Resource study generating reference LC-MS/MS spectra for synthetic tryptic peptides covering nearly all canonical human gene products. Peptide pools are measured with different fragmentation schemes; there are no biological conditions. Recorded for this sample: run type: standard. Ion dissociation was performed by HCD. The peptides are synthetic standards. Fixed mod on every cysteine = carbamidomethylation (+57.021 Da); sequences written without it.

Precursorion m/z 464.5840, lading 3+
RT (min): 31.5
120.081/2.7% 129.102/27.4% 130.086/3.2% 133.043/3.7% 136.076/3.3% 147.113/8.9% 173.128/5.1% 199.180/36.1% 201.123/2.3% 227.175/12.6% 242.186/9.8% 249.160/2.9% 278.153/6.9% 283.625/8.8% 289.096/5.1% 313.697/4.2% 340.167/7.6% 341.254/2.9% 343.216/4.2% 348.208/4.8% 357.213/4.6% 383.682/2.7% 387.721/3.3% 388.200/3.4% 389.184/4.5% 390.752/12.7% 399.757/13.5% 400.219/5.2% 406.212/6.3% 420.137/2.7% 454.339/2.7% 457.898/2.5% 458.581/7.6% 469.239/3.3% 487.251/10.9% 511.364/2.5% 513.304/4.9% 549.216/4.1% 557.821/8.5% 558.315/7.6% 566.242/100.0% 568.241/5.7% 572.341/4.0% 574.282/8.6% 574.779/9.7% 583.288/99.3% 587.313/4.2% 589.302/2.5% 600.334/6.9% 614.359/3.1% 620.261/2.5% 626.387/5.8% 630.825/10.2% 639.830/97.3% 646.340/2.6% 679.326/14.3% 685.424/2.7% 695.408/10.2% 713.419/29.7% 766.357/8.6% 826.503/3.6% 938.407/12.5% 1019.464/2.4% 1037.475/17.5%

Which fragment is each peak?
147.113 y1; 278.153 y2; 406.212 y3; 566.242 y4; 283.625 y4^2+; 679.326 y5; 340.167 y5^2+; 766.357 y6; 383.682 y6^2+; 938.407 y8; 1037.475 y9; 583.288 y10^2+; 639.830 y11^2+; 227.175 b2; 454.339 b4; 511.364 b5; 626.387 b6; 313.697 b6^2+; 713.419 b7; 357.213 b7^2+; 826.503 b8; 129.102 y1-H2O; 130.086 y1-NH3; 388.200 y3-H2O; 389.184 y3-NH3; 549.216 y4-NH3; 1019.464 y9-H2O; 574.282 y10-H2O^2+; 574.779 y10-NH3^2+; 630.825 y11-H2O^2+; 695.408 b7-H2O; 348.208 b7-H2O^2+; 199.180 a2; 685.424 a7; 458.581 p-H2O^3+; 173.128 int(SL-CO); 201.123 int(SL); 242.186 int(LK); 289.096 int(CQ); 341.254 int(LKV); 400.219 int(KVGD); 420.137 int(CQM); 133.043 Imm-C(cam)

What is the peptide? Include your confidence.
1. LLKVGDSLCQMK (confidence 99%)

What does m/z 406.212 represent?
That's y3 at m/z 406.212, in other words the last 3 residues (QMK), charge 1+.